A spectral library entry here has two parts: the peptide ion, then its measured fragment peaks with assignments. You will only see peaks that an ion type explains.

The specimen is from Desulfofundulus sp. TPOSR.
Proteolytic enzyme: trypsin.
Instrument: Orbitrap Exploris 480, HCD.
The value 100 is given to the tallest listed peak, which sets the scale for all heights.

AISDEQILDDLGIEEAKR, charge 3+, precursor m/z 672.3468
101.071	3	immonium Q
102.056	7	immonium E
157.135	100	a2
175.121	5	y1
185.130	27	b2
200.140	5	AK internal
229.120	5	LD internal
258.110	5	EQ internal
332.112	10	SDE internal
373.140	6	DEQ internal
374.254	7	y3
460.170	24	SDEQ internal
503.295	7	y4
629.841	15	y11²⁺
632.339	19	y5
686.373	15	y12²⁺
741.898	17	y13-NH3²⁺
745.419	7	y6
750.403	6	y13²⁺
785.415	4	y7-NH3
802.445	31	y7
814.937	9	y14²⁺
872.442	5	y15²⁺
872.946	8	y15²⁺ M+1
915.527	10	y8
915.957	42	y16²⁺
1030.548	11	y9
1145.585	27	y10
1258.667	36	y11
1371.755	13	y12
Conf.: 90%